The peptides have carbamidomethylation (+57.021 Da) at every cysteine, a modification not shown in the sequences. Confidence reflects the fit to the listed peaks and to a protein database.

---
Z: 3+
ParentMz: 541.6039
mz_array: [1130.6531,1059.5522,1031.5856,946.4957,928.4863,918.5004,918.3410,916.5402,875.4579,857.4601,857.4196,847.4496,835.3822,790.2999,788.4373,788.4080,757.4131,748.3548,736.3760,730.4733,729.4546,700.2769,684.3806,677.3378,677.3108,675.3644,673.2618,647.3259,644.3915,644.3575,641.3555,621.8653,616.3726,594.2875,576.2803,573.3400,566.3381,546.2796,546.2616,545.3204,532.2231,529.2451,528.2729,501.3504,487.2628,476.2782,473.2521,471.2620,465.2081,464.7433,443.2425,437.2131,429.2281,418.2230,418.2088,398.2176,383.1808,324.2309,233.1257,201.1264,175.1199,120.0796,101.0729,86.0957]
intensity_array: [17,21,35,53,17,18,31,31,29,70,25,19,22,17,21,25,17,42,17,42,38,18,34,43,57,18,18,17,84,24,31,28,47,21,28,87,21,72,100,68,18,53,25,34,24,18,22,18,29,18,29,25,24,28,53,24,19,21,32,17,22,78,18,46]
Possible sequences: {"LPLPYGFSAMQGWR": "99%"}
Mods: none | Chemical formula: C77H111N19O18S | Matched intensity: 34% | Bonds covered: 8 of 13 | From protein: Protein phosphatase 1G (PPM1G, O15355) | Residues: 23-36 | Neutral mass: 1621.790 Da
Peak labels:
mz,ion
86.10,immonium L/I
120.08,immonium F
175.12,y1
324.23,b3
418.22,y3
471.26,internal PLPY
529.25,y4-NH3
546.28,y4
566.34,b5-H2O
641.36,b6
677.31,y5
748.35,y6
788.44,b7
835.38,y7
857.46,b8-H2O
875.46,b8
928.49,b9-H2O
946.50,b9
1059.55,b10-H2O

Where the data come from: Organism of origin: Homo sapiens. Cleavage enzyme: trypsin. The mass spectrometer used for acquisition was TripleTOF 5600.